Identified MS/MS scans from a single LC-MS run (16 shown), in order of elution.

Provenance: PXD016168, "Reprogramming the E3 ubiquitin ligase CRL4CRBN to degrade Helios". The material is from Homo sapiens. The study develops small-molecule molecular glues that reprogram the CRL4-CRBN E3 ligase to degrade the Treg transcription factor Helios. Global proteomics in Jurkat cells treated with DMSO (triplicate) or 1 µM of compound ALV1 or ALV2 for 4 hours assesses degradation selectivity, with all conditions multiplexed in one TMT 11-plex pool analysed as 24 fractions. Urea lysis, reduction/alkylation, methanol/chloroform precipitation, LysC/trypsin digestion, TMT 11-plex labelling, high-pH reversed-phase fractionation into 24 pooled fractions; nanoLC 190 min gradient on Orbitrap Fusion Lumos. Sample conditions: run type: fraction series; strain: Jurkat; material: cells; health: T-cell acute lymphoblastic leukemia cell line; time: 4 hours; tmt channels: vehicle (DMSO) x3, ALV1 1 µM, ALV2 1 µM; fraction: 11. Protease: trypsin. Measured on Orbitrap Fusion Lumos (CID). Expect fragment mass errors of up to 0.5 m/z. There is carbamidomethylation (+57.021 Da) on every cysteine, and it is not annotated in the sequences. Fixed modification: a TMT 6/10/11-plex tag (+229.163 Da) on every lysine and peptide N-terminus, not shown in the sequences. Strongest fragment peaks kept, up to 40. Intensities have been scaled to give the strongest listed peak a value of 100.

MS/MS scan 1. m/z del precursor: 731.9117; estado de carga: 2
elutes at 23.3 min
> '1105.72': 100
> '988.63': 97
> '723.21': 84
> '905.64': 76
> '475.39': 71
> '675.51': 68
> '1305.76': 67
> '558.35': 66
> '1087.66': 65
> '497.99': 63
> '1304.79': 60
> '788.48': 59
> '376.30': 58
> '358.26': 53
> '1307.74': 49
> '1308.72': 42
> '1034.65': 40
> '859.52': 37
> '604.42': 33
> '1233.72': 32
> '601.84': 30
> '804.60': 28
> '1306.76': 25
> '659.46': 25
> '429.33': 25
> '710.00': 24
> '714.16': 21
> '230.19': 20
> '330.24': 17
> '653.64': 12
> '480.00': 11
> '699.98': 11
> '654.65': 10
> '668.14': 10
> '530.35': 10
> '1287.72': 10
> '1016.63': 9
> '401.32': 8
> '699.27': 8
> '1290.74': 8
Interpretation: QAETEAEVK
Match confidence: very strong
Elemental formula: C57[13C]8H109N13[15N]2O22; Cleavages seen: 8 of 8; Protein's organism: Homo sapiens
Peak annotations: 1105.72 is y8, 988.63 is b7, 723.21 is p-H2O^2, 905.64 is y6, 475.39 is y2, 675.51 is y4, 558.35 is b3, 1087.66 is b8, 788.48 is b5, 376.30 is y1, 358.26 is b1, 1034.65 is y7, 859.52 is b6, 604.42 is y3, 804.60 is y5, 659.46 is b4, 429.33 is b2, 330.24 is a1, 530.35 is a3, 1016.63 is y7-H2O, 401.32 is a2

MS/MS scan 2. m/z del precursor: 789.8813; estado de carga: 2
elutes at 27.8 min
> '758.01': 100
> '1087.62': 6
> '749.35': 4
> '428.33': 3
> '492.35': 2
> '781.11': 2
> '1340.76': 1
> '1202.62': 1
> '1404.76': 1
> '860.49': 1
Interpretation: M(ox)DQVNWQQER
Match confidence: strong
Elemental formula: C63[13C]4H104N19[15N]O22S; Cleavages seen: 4 of 9; Protein's organism: Homo sapiens
Peak annotations: 1087.62 is y8, 492.35 is b2, 1202.62 is y9, 1404.76 is b9, 860.49 is y6

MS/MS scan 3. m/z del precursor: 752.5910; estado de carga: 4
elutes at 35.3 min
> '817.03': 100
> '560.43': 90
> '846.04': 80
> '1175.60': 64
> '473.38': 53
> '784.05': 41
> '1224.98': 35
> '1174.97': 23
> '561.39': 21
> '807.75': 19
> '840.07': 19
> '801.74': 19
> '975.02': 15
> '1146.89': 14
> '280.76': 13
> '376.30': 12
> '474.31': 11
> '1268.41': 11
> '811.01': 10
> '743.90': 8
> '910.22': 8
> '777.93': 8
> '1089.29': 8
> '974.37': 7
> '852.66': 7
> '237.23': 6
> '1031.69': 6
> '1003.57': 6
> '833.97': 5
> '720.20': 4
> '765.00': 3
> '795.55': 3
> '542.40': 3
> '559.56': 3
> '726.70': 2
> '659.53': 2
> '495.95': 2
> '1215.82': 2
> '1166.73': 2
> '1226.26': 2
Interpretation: NAYNQGLECDHGDDEGGDDGVSPK
Match confidence: very strong
Elemental formula: C117[13C]8H189N33[15N]2O49S; Cleavages seen: 14 of 23; Protein's organism: Homo sapiens
Peak annotations: 560.43 is y3, 473.38 is y2, 1224.98 is b21^2, 1174.97 is b20^2, 561.39 is y3 13C, 807.75 is y14^2, 1146.89 is b19^2, 280.76 is y3^2, 376.30 is y1, 474.31 is y2 13C, 1268.41 is b22^2, 811.01 is y21^3, 910.22 is b14^2, 1089.29 is b18^2, 974.37 is b15^2, 852.66 is b13^2, 237.23 is y2^2, 1031.69 is b17^2, 1003.57 is y8, 542.40 is y3-H2O, 659.53 is y4, 495.95 is b7^2

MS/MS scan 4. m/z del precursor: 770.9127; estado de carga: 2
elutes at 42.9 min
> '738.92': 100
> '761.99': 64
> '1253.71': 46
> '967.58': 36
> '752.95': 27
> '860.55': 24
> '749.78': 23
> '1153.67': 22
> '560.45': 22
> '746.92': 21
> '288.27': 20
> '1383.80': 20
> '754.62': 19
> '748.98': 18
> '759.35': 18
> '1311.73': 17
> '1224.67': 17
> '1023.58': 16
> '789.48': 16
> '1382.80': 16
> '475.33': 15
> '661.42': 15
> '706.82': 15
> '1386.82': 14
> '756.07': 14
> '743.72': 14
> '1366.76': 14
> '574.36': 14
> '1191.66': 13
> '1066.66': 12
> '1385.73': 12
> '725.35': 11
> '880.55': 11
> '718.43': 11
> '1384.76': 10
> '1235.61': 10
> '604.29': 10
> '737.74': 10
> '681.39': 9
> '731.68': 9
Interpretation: SASVSGAAYTEIR
Match confidence: very strong
Elemental formula: C63[13C]4H110N17[15N]O23; Cleavages seen: 11 of 12; Protein's organism: Homo sapiens
Peak annotations: 761.99 is p-H2O^2, 1253.71 is b11, 967.58 is y9, 860.55 is b8, 1153.67 is y11, 288.27 is y2, 1224.67 is y12, 1023.58 is b9, 789.48 is b7, 475.33 is b3, 661.42 is b5, 1366.76 is b12, 574.36 is b4, 1066.66 is y10, 880.55 is y8, 718.43 is b6, 1235.61 is b11-H2O, 681.39 is y5

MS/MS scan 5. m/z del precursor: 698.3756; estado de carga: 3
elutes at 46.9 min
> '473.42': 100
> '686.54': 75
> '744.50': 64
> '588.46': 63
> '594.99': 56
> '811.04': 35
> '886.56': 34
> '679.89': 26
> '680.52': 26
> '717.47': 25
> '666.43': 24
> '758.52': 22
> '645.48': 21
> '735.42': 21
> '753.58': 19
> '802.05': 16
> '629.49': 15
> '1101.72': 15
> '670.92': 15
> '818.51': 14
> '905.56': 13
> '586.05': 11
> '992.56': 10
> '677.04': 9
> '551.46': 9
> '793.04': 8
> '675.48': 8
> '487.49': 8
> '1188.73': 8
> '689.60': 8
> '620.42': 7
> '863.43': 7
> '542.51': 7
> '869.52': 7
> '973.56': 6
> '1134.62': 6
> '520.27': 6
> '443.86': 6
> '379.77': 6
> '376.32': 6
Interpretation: SGSALLQSQSSTEDPK
Match confidence: very strong
Elemental formula: C82[13C]8H151N21[15N]2O33; Cleavages seen: 11 of 15; Protein's organism: Homo sapiens
Peak annotations: 473.42 is y2, 744.50 is b13-H2O^2, 588.46 is y3, 594.99 is b10^2, 811.04 is b14^2, 886.56 is b7, 679.89 is b12-H2O^2, 717.47 is y4, 758.52 is b6, 645.48 is b5, 753.58 is b13^2, 802.05 is b14-H2O^2, 629.49 is b11-H2O^2, 1101.72 is b9, 818.51 is y5, 905.56 is y6, 586.05 is b10-H2O^2, 992.56 is y7, 551.46 is b9^2, 487.49 is b8^2, 1188.73 is b10, 542.51 is b9-H2O^2, 869.52 is b7-NH3, 973.56 is b8, 443.86 is b7^2, 379.77 is b6^2, 376.32 is y1

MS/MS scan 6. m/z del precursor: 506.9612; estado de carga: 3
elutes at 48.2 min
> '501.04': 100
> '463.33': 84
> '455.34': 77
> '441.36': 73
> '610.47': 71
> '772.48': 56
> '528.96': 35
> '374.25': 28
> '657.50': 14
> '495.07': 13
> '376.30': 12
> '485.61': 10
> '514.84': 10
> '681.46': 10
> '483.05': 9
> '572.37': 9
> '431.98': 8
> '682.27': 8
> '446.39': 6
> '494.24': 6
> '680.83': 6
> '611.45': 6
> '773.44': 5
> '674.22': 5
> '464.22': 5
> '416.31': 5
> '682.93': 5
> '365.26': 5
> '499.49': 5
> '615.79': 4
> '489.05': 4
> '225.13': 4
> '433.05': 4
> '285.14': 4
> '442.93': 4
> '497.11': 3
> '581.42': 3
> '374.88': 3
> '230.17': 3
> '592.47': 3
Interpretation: SVLQDHFSK
Match confidence: very strong
Elemental formula: C63[13C]8H113N15[15N]2O19; Cleavages seen: 6 of 8; Protein's organism: Homo sapiens
Peak annotations: 501.04 is p-H2O^3, 463.33 is y2, 455.34 is b6^2, 610.47 is y3, 772.48 is b5, 528.96 is b7^2, 374.25 is y4^2, 657.50 is b4, 376.30 is y1, 572.37 is b8^2, 431.98 is y5^2, 611.45 is y3 13C, 773.44 is b5 13C, 464.22 is y2 13C, 416.31 is b2, 592.47 is y3-H2O

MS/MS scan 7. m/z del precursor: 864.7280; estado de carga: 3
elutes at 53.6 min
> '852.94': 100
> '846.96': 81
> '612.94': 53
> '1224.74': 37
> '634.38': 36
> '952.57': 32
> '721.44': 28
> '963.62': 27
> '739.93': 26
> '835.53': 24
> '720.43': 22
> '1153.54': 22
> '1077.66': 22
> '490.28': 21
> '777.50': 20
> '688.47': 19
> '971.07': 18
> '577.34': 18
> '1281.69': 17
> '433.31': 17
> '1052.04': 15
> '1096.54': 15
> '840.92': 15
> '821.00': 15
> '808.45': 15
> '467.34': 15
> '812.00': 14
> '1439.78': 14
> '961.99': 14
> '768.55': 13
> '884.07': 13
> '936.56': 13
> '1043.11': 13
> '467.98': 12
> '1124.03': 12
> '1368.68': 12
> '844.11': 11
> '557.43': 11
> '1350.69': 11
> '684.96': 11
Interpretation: QAQMFQNFGGTGGSSGSSGSGSGGGR
Match confidence: very strong
Elemental formula: C101[13C]4H163N34[15N]O40S; Cleavages seen: 18 of 25; Protein's organism: Homo sapiens
Peak annotations: 612.94 is b8^2, 1224.74 is b8, 634.38 is y8, 952.57 is y12, 721.44 is y9, 963.62 is b6, 835.53 is b5, 720.43 is b11^2, 1153.54 is y15, 1077.66 is b7, 490.28 is y6, 777.50 is b13^2, 688.47 is b4, 971.07 is b18-H2O^2, 577.34 is y7, 1281.69 is b9, 433.31 is y5, 1052.04 is b20^2, 1096.54 is y14, 821.00 is b14^2, 808.45 is y10, 812.00 is b14-H2O^2, 1439.78 is b11, 768.55 is b13-H2O^2, 884.07 is b16-H2O^2, 936.56 is b17^2, 1043.11 is b20-H2O^2, 1124.03 is b22^2, 1368.68 is y18, 557.43 is b3, 1350.69 is y18-H2O, 684.96 is y18^2

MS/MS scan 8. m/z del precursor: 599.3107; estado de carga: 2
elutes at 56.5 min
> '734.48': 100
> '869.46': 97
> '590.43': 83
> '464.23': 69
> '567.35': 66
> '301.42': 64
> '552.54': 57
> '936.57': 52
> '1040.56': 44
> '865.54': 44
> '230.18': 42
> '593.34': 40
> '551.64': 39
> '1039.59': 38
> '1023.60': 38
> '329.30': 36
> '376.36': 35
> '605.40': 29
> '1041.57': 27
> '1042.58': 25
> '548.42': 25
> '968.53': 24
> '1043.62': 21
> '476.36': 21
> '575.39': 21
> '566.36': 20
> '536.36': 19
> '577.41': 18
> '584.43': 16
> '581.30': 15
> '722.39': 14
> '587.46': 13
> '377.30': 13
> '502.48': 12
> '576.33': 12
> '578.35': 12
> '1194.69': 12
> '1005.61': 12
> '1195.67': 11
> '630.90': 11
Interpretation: VFEEMASR
Match confidence: very strong
Elemental formula: C49[13C]4H85N12[15N]O16S; Cleavages seen: 7 of 7; Protein's organism: Homo sapiens
Peak annotations: 734.48 is b4, 869.46 is y7, 590.43 is p-H2O^2, 464.23 is y4, 301.42 is a1, 936.57 is b6, 865.54 is b5, 593.34 is y5, 1023.60 is b7, 329.30 is b1, 605.40 is b3, 476.36 is b2, 575.39 is y5-H2O, 577.41 is a3, 722.39 is y6, 587.46 is b3-H2O, 1005.61 is b7-H2O

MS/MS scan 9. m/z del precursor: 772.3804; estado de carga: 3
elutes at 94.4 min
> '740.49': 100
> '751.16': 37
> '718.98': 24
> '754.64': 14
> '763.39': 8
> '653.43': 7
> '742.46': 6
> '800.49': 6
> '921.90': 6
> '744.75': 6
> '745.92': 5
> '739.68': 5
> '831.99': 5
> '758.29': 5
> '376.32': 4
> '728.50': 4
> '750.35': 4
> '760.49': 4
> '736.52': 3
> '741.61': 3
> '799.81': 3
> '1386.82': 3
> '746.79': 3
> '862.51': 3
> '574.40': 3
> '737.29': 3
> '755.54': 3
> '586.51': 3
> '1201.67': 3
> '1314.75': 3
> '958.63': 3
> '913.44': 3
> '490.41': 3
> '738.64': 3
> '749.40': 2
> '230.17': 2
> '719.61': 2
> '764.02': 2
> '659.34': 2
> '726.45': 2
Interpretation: M(ox)YITCAEYTHFYGGK
Match confidence: strong
Elemental formula: C100[13C]8H157N21[15N]2O29S2; Cleavages seen: 5 of 14; Protein's organism: Homo sapiens
Peak annotations: 754.64 is b4, 800.49 is y5, 758.29 is b10^2, 376.32 is y1, 736.52 is b4-H2O, 755.54 is b4 13C, 1201.67 is y8, 913.44 is b12^2, 490.41 is y3, 749.40 is b10-H2O^2, 726.45 is a4

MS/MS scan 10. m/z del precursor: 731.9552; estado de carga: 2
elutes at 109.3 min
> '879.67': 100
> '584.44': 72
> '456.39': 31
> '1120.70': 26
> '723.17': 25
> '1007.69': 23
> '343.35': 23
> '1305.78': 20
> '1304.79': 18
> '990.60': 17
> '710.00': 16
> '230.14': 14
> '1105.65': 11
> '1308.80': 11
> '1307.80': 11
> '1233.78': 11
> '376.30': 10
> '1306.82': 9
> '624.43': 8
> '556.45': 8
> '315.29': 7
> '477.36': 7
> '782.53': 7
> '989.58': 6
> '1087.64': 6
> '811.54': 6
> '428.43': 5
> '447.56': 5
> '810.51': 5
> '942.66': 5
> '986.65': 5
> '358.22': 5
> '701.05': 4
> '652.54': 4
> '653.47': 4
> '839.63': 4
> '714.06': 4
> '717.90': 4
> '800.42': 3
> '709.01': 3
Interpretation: LIQPGTFTK
Match confidence: very strong
Elemental formula: C63[13C]8H117N13[15N]2O17; Cleavages seen: 7 of 8; Protein's organism: Homo sapiens
Peak annotations: 879.67 is y6, 584.44 is b3, 456.39 is b2, 1120.70 is y8, 723.17 is p-H2O^2, 1007.69 is y7, 343.35 is b1, 990.60 is y7-NH3, 376.30 is y1, 624.43 is y3, 556.45 is a3, 315.29 is a1, 477.36 is y2, 782.53 is y5, 989.58 is y7-H2O, 1087.64 is b8, 811.54 is a6, 428.43 is a2, 986.65 is b7, 358.22 is y1-H2O, 839.63 is b6

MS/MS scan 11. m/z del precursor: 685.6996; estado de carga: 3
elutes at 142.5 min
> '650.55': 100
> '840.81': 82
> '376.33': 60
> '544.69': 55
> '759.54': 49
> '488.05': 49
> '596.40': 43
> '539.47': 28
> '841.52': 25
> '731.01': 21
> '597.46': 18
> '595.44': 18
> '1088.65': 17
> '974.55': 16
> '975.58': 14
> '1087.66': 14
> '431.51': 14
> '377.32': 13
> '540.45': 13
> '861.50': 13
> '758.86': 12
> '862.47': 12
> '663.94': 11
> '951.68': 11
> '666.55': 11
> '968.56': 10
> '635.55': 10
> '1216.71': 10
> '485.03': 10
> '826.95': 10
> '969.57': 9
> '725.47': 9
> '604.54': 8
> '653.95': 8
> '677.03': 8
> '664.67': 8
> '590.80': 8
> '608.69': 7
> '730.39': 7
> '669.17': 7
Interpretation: YNPEQLLQDEGYK
Match confidence: very strong
Elemental formula: C87[13C]8H145N19[15N]2O29; Cleavages seen: 8 of 12; Protein's organism: Homo sapiens
Peak annotations: 840.81 is b12^2, 376.33 is y1, 544.69 is b7^2, 488.05 is b6^2, 596.40 is y3, 539.47 is y2, 597.46 is y3 13C, 974.55 is b6, 1087.66 is b7, 431.51 is b5^2, 377.32 is y1 13C, 540.45 is y2 13C, 861.50 is b5, 758.86 is b11^2, 968.56 is y6, 485.03 is y6^2, 725.47 is y4, 608.69 is b8^2, 730.39 is b10^2

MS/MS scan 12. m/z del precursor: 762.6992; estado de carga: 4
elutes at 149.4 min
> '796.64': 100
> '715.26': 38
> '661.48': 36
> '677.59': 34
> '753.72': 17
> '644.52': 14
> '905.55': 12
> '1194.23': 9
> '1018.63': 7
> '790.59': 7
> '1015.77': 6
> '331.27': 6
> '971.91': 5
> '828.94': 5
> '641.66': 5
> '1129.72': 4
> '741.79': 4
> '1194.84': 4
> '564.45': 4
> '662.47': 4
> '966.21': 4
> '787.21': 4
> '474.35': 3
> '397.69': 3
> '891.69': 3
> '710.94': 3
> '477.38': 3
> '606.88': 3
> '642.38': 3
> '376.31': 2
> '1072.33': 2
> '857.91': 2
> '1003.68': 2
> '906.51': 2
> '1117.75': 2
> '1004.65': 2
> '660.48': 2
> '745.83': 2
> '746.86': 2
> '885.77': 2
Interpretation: VPRPDGKPDNLGLLVLDEPSTK
Match confidence: very strong
Elemental formula: C128[13C]12H234N31[15N]3O40; Cleavages seen: 8 of 21; Protein's organism: Homo sapiens
Peak annotations: 796.64 is b18^3, 715.26 is b16^3, 661.48 is y4, 677.59 is b15^3, 753.72 is b17^3, 905.55 is y6, 1194.23 is b18^2, 1018.63 is y7, 790.59 is y5, 1015.77 is b15^2, 1129.72 is b17^2, 966.21 is b14^2, 710.94 is b9^2, 477.38 is y2, 376.31 is y1, 1072.33 is b16^2, 906.51 is y6 13C, 1117.75 is y8

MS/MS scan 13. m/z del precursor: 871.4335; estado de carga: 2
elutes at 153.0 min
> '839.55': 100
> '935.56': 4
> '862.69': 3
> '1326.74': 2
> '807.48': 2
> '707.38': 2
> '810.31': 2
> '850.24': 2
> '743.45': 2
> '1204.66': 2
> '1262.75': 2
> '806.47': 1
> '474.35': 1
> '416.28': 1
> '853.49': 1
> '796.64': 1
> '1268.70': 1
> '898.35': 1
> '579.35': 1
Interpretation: WYQVEGM(ox)EWLR
Match confidence: strong
Elemental formula: C78[13C]4H117N18[15N]O21S; Cleavages seen: 5 of 10; Protein's organism: Homo sapiens
Peak annotations: 935.56 is b5, 862.69 is p-H2O^2, 1326.74 is y10, 806.47 is b4, 474.35 is y3, 416.28 is b1, 1268.70 is b8, 579.35 is b2

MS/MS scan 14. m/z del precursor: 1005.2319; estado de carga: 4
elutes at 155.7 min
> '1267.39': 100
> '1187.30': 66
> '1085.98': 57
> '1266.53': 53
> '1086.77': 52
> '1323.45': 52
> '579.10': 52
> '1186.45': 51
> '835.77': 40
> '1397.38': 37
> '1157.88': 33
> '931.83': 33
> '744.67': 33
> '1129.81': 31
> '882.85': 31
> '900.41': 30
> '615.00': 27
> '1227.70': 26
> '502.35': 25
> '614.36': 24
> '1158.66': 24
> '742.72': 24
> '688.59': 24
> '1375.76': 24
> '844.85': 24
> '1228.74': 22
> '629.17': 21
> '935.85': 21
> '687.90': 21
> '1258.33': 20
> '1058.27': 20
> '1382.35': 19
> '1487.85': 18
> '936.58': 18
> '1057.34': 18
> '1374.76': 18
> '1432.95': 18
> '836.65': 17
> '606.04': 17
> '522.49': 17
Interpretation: SNAPSENNLAFLCGGSGDQAEWNLGQDDSALHGK
Match confidence: strong
Elemental formula: C164[13C]8H263N47[15N]2O60S; Cleavages seen: 13 of 33; Protein's organism: Homo sapiens
Peak annotations: 1085.98 is y18^2, 1266.53 is y22^2, 1186.45 is y21^2, 835.77 is y13^2, 1157.88 is y20^2, 1227.70 is b10, 502.35 is b3, 614.36 is b10^2, 742.72 is y12^2, 1228.74 is b10 13C, 629.17 is y10^2, 935.85 is y15^2, 687.90 is b11^2, 1487.85 is b12, 1057.34 is y17^2, 1374.76 is b11, 522.49 is b8^2

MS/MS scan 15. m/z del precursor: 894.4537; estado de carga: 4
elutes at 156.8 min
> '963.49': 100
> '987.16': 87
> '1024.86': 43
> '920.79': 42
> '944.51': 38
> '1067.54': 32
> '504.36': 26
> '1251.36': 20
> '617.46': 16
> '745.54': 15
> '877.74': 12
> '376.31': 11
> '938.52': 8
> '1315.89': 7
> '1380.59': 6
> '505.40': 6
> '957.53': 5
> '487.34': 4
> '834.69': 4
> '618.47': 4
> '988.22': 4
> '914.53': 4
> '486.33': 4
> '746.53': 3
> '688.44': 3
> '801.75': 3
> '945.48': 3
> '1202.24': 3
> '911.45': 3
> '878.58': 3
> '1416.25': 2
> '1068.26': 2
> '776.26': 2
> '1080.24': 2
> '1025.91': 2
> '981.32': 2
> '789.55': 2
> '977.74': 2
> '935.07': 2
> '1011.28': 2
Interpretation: TIQHVEVFCYASQDLHEDVEEAGALQK
Match confidence: strong
Elemental formula: C151[13C]8H246N38[15N]2O51S; Cleavages seen: 8 of 26; Protein's organism: Homo sapiens
Peak annotations: 963.49 is b23^3, 987.16 is b24^3, 1024.86 is b25^3, 920.79 is b21^3, 944.51 is b22^3, 1067.54 is b26^3, 504.36 is y2, 1251.36 is b19^2, 617.46 is y3, 745.54 is y5, 877.74 is b20^3, 376.31 is y1, 938.52 is b22-H2O^3 or b22-NH3^3, 1315.89 is b20^2, 505.40 is y2 13C, 487.34 is y2-NH3, 618.47 is y3 13C, 486.33 is y2-H2O, 746.53 is y5 13C, 688.44 is y4

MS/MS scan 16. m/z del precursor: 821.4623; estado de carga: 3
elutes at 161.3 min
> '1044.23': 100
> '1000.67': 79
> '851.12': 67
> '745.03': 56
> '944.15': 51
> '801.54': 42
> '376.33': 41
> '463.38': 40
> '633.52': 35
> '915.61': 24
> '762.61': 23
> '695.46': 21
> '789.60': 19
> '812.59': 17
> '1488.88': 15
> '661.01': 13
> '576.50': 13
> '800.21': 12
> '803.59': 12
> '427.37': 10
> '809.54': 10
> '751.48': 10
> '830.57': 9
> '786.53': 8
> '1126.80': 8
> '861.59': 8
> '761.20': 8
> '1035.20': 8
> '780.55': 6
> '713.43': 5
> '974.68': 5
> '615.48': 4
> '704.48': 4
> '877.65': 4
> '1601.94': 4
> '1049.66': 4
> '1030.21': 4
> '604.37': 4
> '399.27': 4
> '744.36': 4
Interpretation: ANQTSVGCTQLVLVEGLSK
Match confidence: strong
Elemental formula: C100[13C]8H186N26[15N]2O34S; Cleavages seen: 9 of 18; Protein's organism: Homo sapiens
Peak annotations: 1044.23 is b18^2, 1000.67 is b17^2, 851.12 is b14^2, 745.03 is b12^2, 944.15 is b16^2, 801.54 is b13^2, 376.33 is y1, 463.38 is y2, 633.52 is y4, 915.61 is b15^2, 762.61 is y5, 695.46 is b11^2, 812.59 is b6-H2O, 1488.88 is b12, 576.50 is y3, 830.57 is b6, 861.59 is y6, 1035.20 is b18-H2O^2, 713.43 is b5-H2O, 974.68 is y7, 615.48 is y4-H2O, 1601.94 is b13